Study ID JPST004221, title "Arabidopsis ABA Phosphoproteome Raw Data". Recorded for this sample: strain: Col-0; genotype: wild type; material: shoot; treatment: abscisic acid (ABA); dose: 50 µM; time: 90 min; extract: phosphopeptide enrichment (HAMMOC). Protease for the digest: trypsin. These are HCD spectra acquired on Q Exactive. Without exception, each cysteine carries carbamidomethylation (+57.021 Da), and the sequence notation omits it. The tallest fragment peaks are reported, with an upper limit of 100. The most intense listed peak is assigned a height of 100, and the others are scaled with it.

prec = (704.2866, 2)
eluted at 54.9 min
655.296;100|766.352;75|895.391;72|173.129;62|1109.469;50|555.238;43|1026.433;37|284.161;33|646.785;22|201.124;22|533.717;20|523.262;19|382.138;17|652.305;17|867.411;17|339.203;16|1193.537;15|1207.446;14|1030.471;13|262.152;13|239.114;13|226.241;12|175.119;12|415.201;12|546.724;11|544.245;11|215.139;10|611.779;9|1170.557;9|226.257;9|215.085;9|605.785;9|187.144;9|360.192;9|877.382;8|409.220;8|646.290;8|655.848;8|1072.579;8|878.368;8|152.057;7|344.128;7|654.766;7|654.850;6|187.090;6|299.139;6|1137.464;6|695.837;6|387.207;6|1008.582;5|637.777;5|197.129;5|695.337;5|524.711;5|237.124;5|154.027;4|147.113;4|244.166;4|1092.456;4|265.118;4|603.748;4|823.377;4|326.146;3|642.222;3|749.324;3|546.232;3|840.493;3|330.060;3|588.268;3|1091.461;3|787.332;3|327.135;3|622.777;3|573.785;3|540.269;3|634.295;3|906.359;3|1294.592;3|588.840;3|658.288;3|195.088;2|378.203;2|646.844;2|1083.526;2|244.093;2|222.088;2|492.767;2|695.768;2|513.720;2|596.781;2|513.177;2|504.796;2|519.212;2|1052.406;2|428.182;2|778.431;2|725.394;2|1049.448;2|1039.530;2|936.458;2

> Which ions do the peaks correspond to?
173.129 (a2); 175.119 (y1); 201.124 (b2); 244.093 (EN internal); 262.152 (y2); 284.161 (b3-98); 382.138 (b3); 409.220 (y3); 415.201 (b4-98); 513.177 (b4); 513.720 (y8^2); 523.262 (y4); 544.245 (b5-98); 555.238 (y9-98^2); 611.779 (y10-98^2); 634.295 (y5-18); 642.222 (b5); 652.305 (y5); 655.296 (precursor-98^2); 658.288 (b6-98); 695.768 (precursor-17^2); 749.324 (y6-17); 766.352 (y6); 787.332 (b7-98); 877.382 (y7-18); 878.368 (y7-17); 895.391 (y7); 1026.433 (y8); 1109.469 (y9-98); 1207.446 (y9)

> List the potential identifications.
SLT[Phospho]MENENFSR, 99%
Likely also present: LTYYTPEYETK, charge 2, m/z 704.34; its peaks: 147.113 (y1); 215.139 (b2); 378.203 (b3); 540.269 (y4); 867.411 (y7); 1030.471 (y8); 1193.537 (y9); 1294.592 (y10)